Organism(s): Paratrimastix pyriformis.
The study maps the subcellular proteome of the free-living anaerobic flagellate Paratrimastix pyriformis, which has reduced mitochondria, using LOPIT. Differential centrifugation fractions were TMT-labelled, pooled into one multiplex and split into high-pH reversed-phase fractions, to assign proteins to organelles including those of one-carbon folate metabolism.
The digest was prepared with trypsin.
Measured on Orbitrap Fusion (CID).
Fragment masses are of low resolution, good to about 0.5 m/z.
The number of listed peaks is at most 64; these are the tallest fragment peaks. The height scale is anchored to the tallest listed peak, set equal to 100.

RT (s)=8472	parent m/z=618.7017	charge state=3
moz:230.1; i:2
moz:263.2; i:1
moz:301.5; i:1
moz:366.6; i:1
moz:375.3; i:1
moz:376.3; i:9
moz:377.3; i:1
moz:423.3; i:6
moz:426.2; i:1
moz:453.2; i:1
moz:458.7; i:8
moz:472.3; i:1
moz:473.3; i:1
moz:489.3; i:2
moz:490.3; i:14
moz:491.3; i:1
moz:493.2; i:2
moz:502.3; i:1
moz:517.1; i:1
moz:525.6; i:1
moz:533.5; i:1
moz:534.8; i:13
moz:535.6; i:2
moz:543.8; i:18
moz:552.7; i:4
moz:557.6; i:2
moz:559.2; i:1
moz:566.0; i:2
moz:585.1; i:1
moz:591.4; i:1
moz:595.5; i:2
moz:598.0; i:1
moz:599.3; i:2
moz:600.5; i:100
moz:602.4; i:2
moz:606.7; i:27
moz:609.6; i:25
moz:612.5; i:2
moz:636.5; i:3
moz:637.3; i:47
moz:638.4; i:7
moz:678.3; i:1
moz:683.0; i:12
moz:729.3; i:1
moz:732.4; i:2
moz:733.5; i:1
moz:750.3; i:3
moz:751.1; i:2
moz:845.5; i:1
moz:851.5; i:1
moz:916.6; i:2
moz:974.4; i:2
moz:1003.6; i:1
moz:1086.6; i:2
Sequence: [TMT6plex]-ANGIFLASTIFNK[TMT6plex] [99%]
Elemental formula: C81[13C]8H142N18[15N]2O22 | Monoisotopic mass: 1853.0817 Da | Mass error: +0.9 ppm | Intensity explained: 72% | Bond coverage: 6 of 12 | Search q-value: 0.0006
Identified fragments: y1 (376.3); y2 (490.3); y3 (637.3); y4 (750.3); b6 (845.5); b6++ (423.3); b7++ (458.7); b10++ (609.6); b9-H2O (1086.6); b9-H2O++ (543.8); b10-H2O++ (600.5); b11++ or y10-H2O++ (683.0); y1 isotope (377.3); y2 isotope (491.3); y3 isotope (638.4)